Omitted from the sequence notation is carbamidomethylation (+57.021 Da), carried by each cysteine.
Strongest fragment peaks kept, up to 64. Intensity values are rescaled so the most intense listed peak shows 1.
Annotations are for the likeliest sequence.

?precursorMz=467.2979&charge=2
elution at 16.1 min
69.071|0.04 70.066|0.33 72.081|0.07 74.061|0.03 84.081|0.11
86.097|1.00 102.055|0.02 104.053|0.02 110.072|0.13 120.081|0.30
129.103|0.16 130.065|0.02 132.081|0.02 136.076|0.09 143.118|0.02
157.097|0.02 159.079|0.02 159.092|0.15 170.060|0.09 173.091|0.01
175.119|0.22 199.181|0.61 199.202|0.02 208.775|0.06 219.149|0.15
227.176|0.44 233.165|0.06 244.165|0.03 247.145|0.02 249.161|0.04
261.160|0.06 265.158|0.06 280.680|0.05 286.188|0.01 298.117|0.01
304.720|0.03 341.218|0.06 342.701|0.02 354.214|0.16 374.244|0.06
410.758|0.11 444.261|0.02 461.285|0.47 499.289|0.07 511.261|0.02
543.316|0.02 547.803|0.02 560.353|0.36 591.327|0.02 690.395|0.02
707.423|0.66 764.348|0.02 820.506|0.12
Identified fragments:
mz,ion
72.081,imm(V)
74.061,imm(T)
84.081,imm(K-NH3)
86.097,imm(L/I)
120.081,imm(F)
129.103,int(VG-CO)
157.097,int(VG)
159.079,int(GT)
175.119,y1
199.181,a2
219.149,int(FV-CO)
227.176,b2
233.165,int(LF-CO)
247.145,int(FV)
261.160,int(LF)
280.680,y5²⁺
286.188,y2-NH3
354.214,y6²⁺
374.244,b3
410.758,y7²⁺
444.261,y4-NH3
461.285,y4
560.353,y5
690.395,y6-NH3
707.423,y6
820.506,y7
ID: ILFVGTKR
Confidence in the match: high, 99%
Elemental formula: C44H76N12O10; Mass error: +0.5 ppm; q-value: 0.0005; Precursor neutral mass: 932.581 Da

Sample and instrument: The peptides come from proteins digested with trypsin. For these measurements the instrument was Q Exactive and fragmentation was done by HCD.